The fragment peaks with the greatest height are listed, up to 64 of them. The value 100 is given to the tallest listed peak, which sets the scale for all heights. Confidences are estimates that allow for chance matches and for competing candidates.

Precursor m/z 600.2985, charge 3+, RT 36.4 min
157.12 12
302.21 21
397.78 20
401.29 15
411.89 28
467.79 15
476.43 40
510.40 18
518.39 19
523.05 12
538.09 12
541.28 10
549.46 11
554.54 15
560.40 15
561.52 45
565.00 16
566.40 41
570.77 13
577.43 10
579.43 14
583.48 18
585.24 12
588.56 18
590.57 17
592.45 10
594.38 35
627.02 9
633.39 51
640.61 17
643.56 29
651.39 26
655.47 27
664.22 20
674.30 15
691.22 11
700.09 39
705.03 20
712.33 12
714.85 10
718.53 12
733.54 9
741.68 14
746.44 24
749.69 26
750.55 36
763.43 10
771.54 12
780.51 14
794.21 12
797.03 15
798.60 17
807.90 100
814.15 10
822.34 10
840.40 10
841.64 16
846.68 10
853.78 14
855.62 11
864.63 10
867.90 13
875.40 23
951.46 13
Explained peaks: 583.48 y5, 712.33 y6, 840.40 y7, 579.43 y10++, 643.56 y11++, 700.09 y12++, 749.69 y13++, 814.15 y14++, 302.21 b3, 401.29 b4, 771.54 b7, 741.68 b13++, 855.62 b15++, 594.38 prec-H2O+++
Interpretation: DGEVIKESTQEHKEVA
Probability correct: 0.99
Not ruled out: nothing close
Error: -0.4 ppm
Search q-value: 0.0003

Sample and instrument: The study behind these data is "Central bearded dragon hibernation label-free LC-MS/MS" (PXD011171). Sample species: Pogona vitticeps. The study profiles transcriptome and proteome changes across the hibernation season in a reptile, the central bearded dragon. Brain, heart and skeletal muscle were taken from three male animals per time point; proteomics compared late hibernation with 2 months post-arousal using label-free quantification. The enzyme used for digestion was trypsin. Mass spectrometer: Orbitrap Fusion Lumos. Fragment masses are of low resolution, good to about 0.5 m/z.